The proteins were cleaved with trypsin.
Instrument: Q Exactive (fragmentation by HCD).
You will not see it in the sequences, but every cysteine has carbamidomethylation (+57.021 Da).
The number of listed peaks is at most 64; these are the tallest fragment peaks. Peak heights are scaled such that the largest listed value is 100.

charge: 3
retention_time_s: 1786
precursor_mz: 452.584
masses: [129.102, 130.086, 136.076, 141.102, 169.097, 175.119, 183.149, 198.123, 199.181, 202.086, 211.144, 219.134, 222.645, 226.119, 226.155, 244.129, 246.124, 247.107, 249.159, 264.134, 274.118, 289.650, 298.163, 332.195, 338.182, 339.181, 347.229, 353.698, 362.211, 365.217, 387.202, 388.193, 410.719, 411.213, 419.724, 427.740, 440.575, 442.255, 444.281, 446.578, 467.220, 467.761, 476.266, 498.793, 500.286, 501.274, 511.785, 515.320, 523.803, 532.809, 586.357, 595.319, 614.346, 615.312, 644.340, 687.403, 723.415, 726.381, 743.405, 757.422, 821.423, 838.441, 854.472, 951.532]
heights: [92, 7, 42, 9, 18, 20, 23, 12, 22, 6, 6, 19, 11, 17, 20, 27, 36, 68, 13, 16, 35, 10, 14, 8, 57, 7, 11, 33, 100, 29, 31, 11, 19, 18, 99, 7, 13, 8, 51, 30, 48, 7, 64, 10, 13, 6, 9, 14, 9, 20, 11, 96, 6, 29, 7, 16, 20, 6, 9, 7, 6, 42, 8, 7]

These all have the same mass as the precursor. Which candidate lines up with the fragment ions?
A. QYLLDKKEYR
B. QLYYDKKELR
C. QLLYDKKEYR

A (QYLLDKKEYR). The matched b and y ions number 13 for A, 4 for B and 10 for C.

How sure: 99%
Peak assignments: 175.119 -> y1, 338.182 -> y2, 467.220 -> y3, 595.319 -> y4, 298.163 -> y4(2+), 723.415 -> y5, 362.211 -> y5(2+), 838.441 -> y6, 419.724 -> y6(2+), 951.532 -> y7, 476.266 -> y7(2+), 532.809 -> y8(2+), 614.346 -> y9(2+), 289.650 -> y4-NH3(2+), 353.698 -> y5-NH3(2+), 821.423 -> y6-NH3, 410.719 -> y6-H2O(2+), 411.213 -> y6-NH3(2+), 523.803 -> y8-H2O(2+), 274.118 -> b2-H2O, 387.202 -> b3-H2O, 500.286 -> b4-H2O, 501.274 -> b4-NH3, 615.312 -> b5-H2O, 743.405 -> b6-H2O, 264.134 -> a2, 446.578 -> p-H2O(3+), 244.129 -> internal DK, 136.076 -> Y immonium